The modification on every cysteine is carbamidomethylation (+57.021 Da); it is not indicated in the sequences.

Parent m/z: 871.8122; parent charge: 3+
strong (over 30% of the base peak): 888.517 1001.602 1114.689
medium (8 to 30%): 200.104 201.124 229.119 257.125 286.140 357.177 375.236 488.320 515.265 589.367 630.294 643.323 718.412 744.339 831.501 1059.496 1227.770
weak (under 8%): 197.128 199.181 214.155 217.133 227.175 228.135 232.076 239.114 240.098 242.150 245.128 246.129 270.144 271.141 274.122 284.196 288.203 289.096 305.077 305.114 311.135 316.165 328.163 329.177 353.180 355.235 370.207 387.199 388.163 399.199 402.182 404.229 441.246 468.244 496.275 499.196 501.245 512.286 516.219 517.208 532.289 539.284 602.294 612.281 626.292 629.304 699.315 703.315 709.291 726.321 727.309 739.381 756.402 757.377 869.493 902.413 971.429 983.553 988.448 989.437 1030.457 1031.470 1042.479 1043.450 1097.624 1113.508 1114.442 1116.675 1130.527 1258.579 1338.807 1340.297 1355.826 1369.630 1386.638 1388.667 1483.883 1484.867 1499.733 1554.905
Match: DLGACLNPFAAQQLLLGLETLSLR
Probability correct: 0.99
Other candidates: none close
Modified residues: only the fixed ones
Elemental formula: C116H193N31O35S
Calculated monoisotopic mass: 2612.3996 Da
Precursor error: +5.8 ppm
Explained intensity: 85%
Bond coverage: 19 of 23
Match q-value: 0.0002
Protein: O-acetylhomoserine aminocarboxypropyltransferase (SMACR_02379, A0A8S8ZSU4)
Order not fixed by the main ion series: D1-L2, P8-A10, L23-R24
Identified fragments: y(2)+ = 288.203; y(3)+ = 375.236; y(4)+ = 488.320; y(5)+ = 589.367; y(6)+ = 718.412; y(7)+ = 831.501; y(8)+ = 888.517; y(9)+ = 1001.602; y(10)+ = 1114.689; y(11)+ = 1227.770; y(12)+ = 1355.826; y(13)+ = 1483.883; b(2)+ = 229.119; b(3)+ = 286.140; b(4)+ = 357.177; b(5)+ = 517.208; b(6)+ = 630.294; b(7)+ = 744.339; b(10)+ = 1059.496; b(11)+ = 1130.527; b(13)+ = 1386.638; b(14)+ = 1499.733; y(12)-NH3+ = 1338.807; y(18)-H2O++ = 983.553; b(5)-H2O+ = 499.196; b(6)-H2O+ = 612.281; b(7)-H2O+ = 726.321; b(7)-NH3+ = 727.309; b(9)-NH3+ = 971.429; b(11)-NH3+ = 1113.508; b(13)-NH3+ = 1369.630; a(2)+ = 201.124; a(6)+ = 602.294; int. LL-CO = 199.181; int. AQ = 200.104; int. QL-CO = 214.155; int. PF-CO = 217.133; int. LL = 227.175; int. LN = 228.135; int. AC = 232.076; int. QL = 242.150; int. PF = 245.128; int. CL-CO = 246.129; int. QQ = 257.125; int. AAQ = 271.141; int. CL = 274.122; int. LLG = 284.196; int. GAC = 289.096; int. PFA = 316.165; int. AQQ = 328.163; int. QLL = 355.235; int. QQL = 370.207; int. CLN = 388.163; int. AAQQ = 399.199; int. LGAC = 402.182; int. AQQL = 441.246; int. PFAAQ = 515.265; int. PFAAQQ = 643.323

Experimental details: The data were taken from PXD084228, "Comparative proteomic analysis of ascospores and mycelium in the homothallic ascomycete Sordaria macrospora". The sample analysed here came from Sordaria macrospora. Sample conditions: genotype: wild type; medium: SWG medium. Proteins were cut into peptides with trypsin. The measurements used Q Exactive HF as the mass spectrometer and HCD for fragmentation.